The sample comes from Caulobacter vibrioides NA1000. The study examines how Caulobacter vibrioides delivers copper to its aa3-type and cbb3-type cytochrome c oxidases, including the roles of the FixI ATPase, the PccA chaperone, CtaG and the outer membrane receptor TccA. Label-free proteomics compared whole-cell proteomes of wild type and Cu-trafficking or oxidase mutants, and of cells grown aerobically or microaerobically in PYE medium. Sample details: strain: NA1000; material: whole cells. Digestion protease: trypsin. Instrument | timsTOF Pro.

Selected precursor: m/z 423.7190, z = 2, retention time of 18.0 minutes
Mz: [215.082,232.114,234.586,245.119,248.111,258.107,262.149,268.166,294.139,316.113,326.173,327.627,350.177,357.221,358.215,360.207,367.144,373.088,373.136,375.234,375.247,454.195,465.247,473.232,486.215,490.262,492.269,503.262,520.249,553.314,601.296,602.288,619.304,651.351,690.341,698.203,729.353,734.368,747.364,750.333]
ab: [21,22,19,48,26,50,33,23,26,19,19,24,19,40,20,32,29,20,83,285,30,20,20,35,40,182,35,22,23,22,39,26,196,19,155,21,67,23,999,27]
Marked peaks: 262.149 y2 +SR, 375.234 y3 +L, 490.262 y4 +D, 619.304 y5 +E, 690.341 y6 +A, 747.364 y7 +G, 357.221 y3-H2O, 473.232 y4-NH3, 601.296 y5-H2O, 729.353 y7-H2O, 454.195 b5-H2O, 258.107 int. GAE, 316.113 int. AED, 373.136 int. GAED
Sequences that fit:
  VGAEDLSR (very high)
Mods: none | Molecular formula: C34H59N11O14 | Theoretical neutral mass: 845.4243 Da | Precursor error: -1.0 ppm | Share of listed intensity explained: 77% | From protein: Polar localization protein TipN (tipN, A0A0H3C899) | Order not shown by the fragments: S7-R8